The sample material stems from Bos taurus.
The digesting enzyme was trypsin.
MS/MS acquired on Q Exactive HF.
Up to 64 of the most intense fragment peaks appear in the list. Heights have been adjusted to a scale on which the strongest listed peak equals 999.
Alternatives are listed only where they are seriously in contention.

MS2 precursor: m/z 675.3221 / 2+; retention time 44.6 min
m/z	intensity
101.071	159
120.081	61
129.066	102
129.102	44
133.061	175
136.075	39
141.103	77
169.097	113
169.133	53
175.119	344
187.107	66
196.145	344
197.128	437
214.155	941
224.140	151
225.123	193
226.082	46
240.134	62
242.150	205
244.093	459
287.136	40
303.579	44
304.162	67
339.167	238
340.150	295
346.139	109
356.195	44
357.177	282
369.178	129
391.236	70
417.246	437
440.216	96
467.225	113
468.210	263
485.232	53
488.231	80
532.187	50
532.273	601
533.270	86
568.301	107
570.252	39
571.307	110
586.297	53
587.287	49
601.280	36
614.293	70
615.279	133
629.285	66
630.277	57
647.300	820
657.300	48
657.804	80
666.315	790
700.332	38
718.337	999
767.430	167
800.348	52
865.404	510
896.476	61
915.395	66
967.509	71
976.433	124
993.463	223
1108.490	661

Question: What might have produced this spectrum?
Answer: QIDQFAN[Deamidated]DIER (99%)

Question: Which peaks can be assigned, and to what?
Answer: 101.071 [a1], 120.081 [immonium F], 175.119 [y1], 214.155 [a2], 224.140 [b2-H2O], 225.123 [b2-NH3], 242.150 [b2], 244.093 [internal-DQ], 287.136 [y2-NH3], 304.162 [y2], 339.167 [b3-H2O], 340.150 [b3-NH3], 357.177 [b3], 417.246 [y3], 467.225 [b4-H2O], 468.210 [b4-NH3], 485.232 [b4], 488.231 [y8-H2O 2+], 532.273 [y4], 614.293 [b5-H2O], 615.279 [b5-NH3], 629.285 [y5-H2O], 630.277 [y5-NH3], 647.300 [y5], 666.315 [precursor-H2O 2+], 700.332 [y6-H2O], 718.337 [y6], 865.404 [y7], 976.433 [y8-NH3], 993.463 [y8], 1108.490 [y9]

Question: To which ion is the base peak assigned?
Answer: The ion y6 gives the peak at m/z 718.337; it corresponds to the last 6 residues (ANDIER), charge 1+.

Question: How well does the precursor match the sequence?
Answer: Theoretical m/z 675.3202; mass error +2.8 ppm.